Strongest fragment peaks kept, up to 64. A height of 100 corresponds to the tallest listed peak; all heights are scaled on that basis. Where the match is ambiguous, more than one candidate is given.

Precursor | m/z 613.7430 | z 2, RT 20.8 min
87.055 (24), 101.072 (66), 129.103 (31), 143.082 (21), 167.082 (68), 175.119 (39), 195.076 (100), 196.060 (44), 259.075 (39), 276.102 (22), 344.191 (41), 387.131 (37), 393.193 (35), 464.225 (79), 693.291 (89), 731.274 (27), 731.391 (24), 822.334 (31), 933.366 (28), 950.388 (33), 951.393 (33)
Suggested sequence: EM(ox)QENDASMR
Match probability: 0.99
Modified residues: oxidation on M2; Formula: C45H75N15O21S2; Monoisotopic mass: 1225.4703 Da; Precursor mass error: +0.9 ppm; Bond coverage: 6 of 9; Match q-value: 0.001; Protein: Cytochrome b-c1 complex subunit 1, mitochondrial (UQCRC1, P31930); Position in protein: 171-180
Annotation:
87.055 24 immonium N
101.072 66 immonium Q
129.103 31 n/a
143.082 21 n/a
167.082 68 n/a
175.119 39 y1
195.076 100 n/a
196.060 44 n/a
259.075 39 b2-H2O
276.102 22 n/a
344.191 41 n/a
387.131 37 b3-H2O
393.193 35 y3
464.225 79 y4
693.291 89 y6
731.274 27 n/a
731.391 24 n/a
822.334 31 y7
933.366 28 y8-NH3
950.388 33 y8
951.393 33 y8 M+1

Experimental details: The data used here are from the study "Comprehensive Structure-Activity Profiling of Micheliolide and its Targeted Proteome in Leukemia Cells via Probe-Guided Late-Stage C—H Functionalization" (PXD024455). Organism of origin: Homo sapiens. The digestion used trypsin. Instrument: Q Exactive Plus (fragmentation by HCD).